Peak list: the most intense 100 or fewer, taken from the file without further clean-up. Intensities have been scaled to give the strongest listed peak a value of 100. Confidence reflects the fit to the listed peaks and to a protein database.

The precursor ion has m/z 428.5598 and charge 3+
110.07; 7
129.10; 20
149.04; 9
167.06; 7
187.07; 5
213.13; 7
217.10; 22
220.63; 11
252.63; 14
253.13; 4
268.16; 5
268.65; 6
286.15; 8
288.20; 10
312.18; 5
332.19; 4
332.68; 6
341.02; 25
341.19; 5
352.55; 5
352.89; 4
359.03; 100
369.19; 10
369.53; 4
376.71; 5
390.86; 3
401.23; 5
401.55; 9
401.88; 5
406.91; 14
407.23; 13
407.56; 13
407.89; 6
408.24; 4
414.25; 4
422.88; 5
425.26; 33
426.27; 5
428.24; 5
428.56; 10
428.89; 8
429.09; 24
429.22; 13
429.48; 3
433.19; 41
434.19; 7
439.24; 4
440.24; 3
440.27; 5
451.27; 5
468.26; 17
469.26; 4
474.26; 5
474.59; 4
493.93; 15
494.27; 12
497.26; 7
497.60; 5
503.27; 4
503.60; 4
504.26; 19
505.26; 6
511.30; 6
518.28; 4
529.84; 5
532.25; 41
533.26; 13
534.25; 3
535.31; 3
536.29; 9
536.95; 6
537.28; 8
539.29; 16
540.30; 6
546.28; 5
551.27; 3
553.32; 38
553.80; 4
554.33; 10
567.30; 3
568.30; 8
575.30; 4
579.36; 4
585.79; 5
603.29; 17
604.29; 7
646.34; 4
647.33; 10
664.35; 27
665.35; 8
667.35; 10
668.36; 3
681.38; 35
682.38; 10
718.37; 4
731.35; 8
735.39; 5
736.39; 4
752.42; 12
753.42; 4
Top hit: REM[+15.9949]VAQQHRL (0.99)
Chemical formula: C52H90N20O16S; Theoretical neutral mass: 1282.6564 Da; Mass error: +0.9 ppm; Intensity explained: 55%; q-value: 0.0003; Source protein: Angiopoietin-like protein 8 (ANGPTL8, Q6UXH0); Residues whose order the peaks leave open: R1-E2, R9-L10
Fragment annotation: 532.25 b4+, 433.19 b3+, 553.32 y4+, 681.38 y5+, 425.26 y3+, 664.35 y5-NH3+, 217.10 b3++, 504.26 a4+, 603.29 b5+, 468.26 b4-CH4SO+, 539.29 b5-CH4SO+, 407.56 p-CH4SO+++ 13C, 407.23 p-CH4SO+++, 533.26 b4+ 13C, 752.42 y6+, 667.35 b6-CH4SO+, 682.38 y5+ 13C, 554.33 y4+ 13C, 369.19 b3-CH4SO+, 428.56 p+++, 288.20 y2+, 536.29 y4-NH3+, 286.15 b2+, 428.89 p+++ 13C, 665.35 y5-NH3+ 13C, 731.35 b6+, 604.29 b5+ 13C, 110.07 imm H, 434.19 b3+ 13C, 213.13 y3++, 332.68 y5-NH3++, 407.89 p-CH4SO+++ 13C2, 268.65 y4-NH3++, 540.30 b5-CH4SO+ 13C, 505.26 a4+ 13C, 735.39 y6-NH3+, 422.88 p-NH3+++, 341.19 y5++, 426.27 y3+ 13C, 376.71 y6++, 753.42 y6+ 13C, 575.30 a5+, 736.39 y6-NH3+ 13C, 469.26 b4-CH4SO+ 13C, 535.31 y4-H2O+, 668.36 b6-CH4SO+ 13C

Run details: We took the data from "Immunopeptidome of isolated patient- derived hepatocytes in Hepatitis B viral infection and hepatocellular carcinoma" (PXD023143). Species of origin: Homo sapiens. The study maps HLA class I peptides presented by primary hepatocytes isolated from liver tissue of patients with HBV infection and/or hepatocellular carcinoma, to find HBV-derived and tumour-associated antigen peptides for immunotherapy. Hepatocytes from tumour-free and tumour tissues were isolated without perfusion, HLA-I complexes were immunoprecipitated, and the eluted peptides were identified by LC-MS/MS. Experimental condition: extract: HLA-I bound peptides (immunoprecipitation). Protease digestion: not performed. The fragmentation method was HCD, and the measurements were made on Orbitrap Fusion Lumos.